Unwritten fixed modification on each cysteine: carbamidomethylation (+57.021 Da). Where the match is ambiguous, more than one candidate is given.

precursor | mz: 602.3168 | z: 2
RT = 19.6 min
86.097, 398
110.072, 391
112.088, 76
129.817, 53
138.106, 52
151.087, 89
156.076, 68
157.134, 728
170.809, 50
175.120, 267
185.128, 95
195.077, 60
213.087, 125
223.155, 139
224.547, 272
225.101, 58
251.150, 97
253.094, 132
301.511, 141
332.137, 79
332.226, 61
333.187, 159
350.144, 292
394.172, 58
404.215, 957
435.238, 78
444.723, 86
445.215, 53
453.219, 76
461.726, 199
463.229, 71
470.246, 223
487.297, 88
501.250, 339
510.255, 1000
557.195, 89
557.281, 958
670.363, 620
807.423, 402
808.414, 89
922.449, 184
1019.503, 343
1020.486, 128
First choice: AIPDHISHGTR
Confidence in the match: 99%
PTMs: none
Formula: C51H82N18O16
Theoretical neutral mass: 1202.6156 Da
Error: +2.8 ppm
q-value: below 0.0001
Measured neutral mass: 1202.619 Da
Order not fixed by the main ion series: A1-I2, G9-T10
Fragment assignments:
- y9++, 510.255
- y5, 557.281
- y7++, 404.215
- a2, 157.134
- y6, 670.363
- y7, 807.423
- imm(L/I), 86.097
- imm(H), 110.072
- y9, 1019.503
- y9-H2O++, 501.250
- PDH internal, 350.144
- y1, 175.120
- y4, 470.246
- y8++, 461.726
- y8, 922.449
- y3, 333.187
- HI-CO internal, 223.155
- DH internal, 253.094
- PD internal, 213.087
- HI internal, 251.150
- b2, 185.128
- y4-NH3, 453.219
- imm(R-NH3), 112.088
- IPDH internal, 463.229

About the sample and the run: Sampled organism(s): Streptomyces peucetius subsp. caesius. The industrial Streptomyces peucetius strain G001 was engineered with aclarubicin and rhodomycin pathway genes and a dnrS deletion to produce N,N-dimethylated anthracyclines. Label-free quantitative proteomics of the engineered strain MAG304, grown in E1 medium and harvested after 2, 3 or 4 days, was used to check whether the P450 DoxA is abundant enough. Digest: trypsin. Fragmentation was carried out by HCD, with Q Exactive HF as the instrument.